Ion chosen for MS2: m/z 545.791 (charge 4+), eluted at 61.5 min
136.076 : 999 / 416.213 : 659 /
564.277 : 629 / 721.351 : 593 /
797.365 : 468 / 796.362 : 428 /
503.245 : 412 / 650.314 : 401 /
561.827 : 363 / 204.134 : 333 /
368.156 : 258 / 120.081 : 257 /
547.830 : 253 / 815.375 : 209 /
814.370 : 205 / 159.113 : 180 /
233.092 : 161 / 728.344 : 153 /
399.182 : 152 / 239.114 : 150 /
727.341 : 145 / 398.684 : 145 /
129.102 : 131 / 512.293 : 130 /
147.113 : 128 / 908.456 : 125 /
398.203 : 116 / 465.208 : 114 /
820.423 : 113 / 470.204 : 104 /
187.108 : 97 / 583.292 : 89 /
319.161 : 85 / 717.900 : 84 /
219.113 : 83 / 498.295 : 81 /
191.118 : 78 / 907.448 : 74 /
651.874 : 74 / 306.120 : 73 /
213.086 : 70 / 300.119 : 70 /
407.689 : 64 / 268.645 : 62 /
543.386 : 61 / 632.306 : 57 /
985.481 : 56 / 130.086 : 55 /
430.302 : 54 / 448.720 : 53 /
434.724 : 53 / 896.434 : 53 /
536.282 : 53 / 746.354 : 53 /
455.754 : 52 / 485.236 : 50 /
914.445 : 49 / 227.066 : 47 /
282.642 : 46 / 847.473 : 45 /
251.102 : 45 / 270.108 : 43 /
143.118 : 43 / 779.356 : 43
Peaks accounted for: immonium Y at 136.076 | b10^2 at 561.827 | y1-H2O at 129.102 | b9^2 at 512.293 | y1 at 147.113 | y3 at 470.204 | y4 at 583.292 | b13^2 at 717.900 | b12-H2O^2 at 651.874 | y1-NH3 at 130.086 | y5 at 746.354 | b8^2 at 455.754
Candidates:
#1 IRGQNQRGLVPTNYIC[Carbamidomethyl]YK (confidence 0.90)
Modifications: carbamidomethylation on C16 | Elemental formula: C95H154N30O27S | Monoisotopic mass: 2179.1320 Da | Explained intensity: 21% | Taxon: Trichoplusia ni | Precursor neutral mass: 2179.135 Da

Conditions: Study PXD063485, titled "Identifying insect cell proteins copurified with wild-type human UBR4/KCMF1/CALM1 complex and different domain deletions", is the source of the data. Source organism: Trichoplusia ni. The protein sample was treated with trypsin for digestion. The measurements used Orbitrap Exploris 480 as the mass spectrometer and HCD for fragmentation.